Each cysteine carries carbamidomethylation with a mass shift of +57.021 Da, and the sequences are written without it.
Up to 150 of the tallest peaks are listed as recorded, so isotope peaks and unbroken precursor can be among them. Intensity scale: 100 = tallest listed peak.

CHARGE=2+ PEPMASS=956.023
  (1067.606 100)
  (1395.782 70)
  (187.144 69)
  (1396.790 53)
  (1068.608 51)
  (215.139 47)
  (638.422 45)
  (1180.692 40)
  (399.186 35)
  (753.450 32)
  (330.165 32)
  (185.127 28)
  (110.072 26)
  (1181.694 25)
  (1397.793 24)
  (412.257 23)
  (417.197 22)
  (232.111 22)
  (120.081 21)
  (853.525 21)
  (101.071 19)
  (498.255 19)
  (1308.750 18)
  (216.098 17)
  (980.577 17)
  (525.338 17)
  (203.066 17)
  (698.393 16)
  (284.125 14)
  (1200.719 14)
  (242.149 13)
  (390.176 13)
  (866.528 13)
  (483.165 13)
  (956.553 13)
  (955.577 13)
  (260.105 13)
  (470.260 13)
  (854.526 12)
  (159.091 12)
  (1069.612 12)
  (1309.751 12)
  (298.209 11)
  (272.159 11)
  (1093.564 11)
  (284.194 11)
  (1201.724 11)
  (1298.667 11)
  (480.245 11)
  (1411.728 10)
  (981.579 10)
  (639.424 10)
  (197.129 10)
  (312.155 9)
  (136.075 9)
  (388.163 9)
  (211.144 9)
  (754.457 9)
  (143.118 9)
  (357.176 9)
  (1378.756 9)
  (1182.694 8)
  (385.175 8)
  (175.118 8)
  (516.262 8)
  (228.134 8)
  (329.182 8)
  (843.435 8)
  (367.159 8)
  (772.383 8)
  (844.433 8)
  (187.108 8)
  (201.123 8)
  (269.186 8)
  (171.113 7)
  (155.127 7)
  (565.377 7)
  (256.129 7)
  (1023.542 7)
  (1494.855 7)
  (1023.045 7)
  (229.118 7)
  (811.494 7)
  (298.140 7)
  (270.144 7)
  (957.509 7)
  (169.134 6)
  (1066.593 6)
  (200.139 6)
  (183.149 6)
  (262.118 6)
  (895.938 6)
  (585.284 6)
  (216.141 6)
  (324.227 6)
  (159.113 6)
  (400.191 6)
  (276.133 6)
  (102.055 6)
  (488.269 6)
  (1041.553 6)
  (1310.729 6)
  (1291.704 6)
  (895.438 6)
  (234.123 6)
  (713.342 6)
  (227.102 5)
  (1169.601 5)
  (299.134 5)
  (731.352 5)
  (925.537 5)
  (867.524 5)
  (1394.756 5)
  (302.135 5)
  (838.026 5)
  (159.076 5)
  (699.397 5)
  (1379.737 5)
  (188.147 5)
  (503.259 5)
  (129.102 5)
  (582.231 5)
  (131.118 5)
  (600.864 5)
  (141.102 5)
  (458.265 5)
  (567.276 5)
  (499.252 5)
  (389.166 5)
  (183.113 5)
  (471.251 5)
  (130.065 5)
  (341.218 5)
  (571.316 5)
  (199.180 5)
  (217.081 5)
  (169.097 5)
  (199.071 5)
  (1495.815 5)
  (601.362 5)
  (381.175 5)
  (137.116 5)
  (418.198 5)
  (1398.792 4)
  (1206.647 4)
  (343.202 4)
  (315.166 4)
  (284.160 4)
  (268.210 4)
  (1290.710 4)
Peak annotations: 185.127 (y1 +R[Label:13C(6)15N(4)]); 298.209 (y2 +L); 412.257 (y3 +N); 525.338 (y4 +L); 638.422 (y5 +L); 753.450 (y6 +D); 866.528 (y7 +I); 980.577 (y8 +N); 1067.606 (y9 +S); 1180.692 (y10 +I); 1308.750 (y11 +Q); 1395.782 (y12 +S); 698.393 (y12(2+)); 1494.855 (y13 +V); 215.139 (b2 +TL); 330.165 (b3 +D); 417.197 (b4 +S); 516.262 (b5 +V); 731.352 (b7 +SQ); 1378.756 (y12-17); 197.129 (b2-18); 312.155 (b3-18); 399.186 (b4-18); 498.255 (b5-18); 585.284 (b6-18); 713.342 (b7-18); 187.144 (a2); 488.269 (a5); 159.113 (int SV-28); 169.097 (int SV-18); 183.113 (int IS-18); 187.108 (int SV); 200.139 (int NI-28); 201.123 (int IS); 203.066 (int DS); 216.098 (int SQ); 228.134 (int NI); 229.118 (int LD); 242.149 (int QI); 284.125 (int DSV-18); 302.135 (int DSV); 315.166 (int VSQ); 329.182 (int SQI); 341.218 (int LLN); 389.166 (int DSVS); 101.071 (imm Q); 188.147 (a2 isotope); 216.141 (b2 isotope); 400.191 (b4-18 isotope); 418.198 (b4 isotope); 639.424 (y5 isotope); 754.457 (y6 isotope); 867.524 (y7 isotope); 981.579 (y8 isotope); 1068.608 (y9 isotope); 1069.612 (y9 2nd isotope); 1181.694 (y10 isotope); 1182.694 (y10 2nd isotope); 1309.751 (y11 isotope); 1396.790 (y12 isotope); 1397.793 (y12 2nd isotope); 1398.792 (y12 3rd isotope)
Likeliest peptide: TLDSVSQISNIDLLNLR[Label:13C(6)15N(4)] [99%]
Modified residues: a heavy SILAC label on R17
Molecular formula: C75[13C]6H141N19[15N]4O29
Calculated monoisotopic mass: 1910.0348 Da
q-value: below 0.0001
Stretches of unproven order: T1-L2

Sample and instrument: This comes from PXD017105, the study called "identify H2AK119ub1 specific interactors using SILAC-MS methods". Material from Homo sapiens was analysed. Recorded for this sample: strain: HEK293T; material: nuclear extract pull-down; extract: mononucleosome pull-down, in-gel digest; bait: H2AK119ub1 mononucleosome and unmodified H2A mononucleosome mixed. Protease for the digest: trypsin. Instrument = Q Exactive; fragmentation = HCD.